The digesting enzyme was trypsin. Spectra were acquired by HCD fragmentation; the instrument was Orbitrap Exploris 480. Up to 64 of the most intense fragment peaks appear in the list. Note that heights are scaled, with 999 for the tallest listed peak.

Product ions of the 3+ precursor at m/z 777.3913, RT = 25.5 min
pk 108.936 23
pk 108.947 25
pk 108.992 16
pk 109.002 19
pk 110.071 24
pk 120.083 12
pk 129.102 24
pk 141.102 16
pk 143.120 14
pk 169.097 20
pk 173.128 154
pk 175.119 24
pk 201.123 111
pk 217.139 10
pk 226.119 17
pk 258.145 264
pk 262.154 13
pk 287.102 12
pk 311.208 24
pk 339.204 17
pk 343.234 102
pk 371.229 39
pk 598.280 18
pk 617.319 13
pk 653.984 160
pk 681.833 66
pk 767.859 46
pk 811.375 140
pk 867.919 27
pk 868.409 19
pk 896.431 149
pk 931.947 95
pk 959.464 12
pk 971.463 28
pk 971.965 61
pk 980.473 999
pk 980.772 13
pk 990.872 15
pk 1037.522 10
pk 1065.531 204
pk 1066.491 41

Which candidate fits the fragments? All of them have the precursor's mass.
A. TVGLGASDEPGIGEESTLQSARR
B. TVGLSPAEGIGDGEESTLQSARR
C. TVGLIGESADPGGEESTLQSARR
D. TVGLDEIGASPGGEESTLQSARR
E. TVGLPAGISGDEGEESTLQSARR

E

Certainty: very high, 99%
Fragment matches: 175.12 -> y1 +R, 617.32 -> y11 2+, 681.83 -> y12 2+ +E, 767.86 -> y14 2+ +GD, 811.38 -> y15 2+ +S, 867.92 -> y16 2+ +I, 896.43 -> y17 2+ +G, 931.95 -> y18 2+ +A, 980.47 -> y19 2+ +P, 1065.53 -> y21 2+ +GL, 201.12 -> b2 +TV, 258.15 -> b3 +G, 371.23 -> b4 +L, 971.46 -> y19-H2O 2+, 971.97 -> y19-NH3 2+, 173.13 -> a2, 343.23 -> a4, 141.10 -> int PA-CO, 169.10 -> int PA, 226.12 -> int PAG, 339.20 -> int GLPA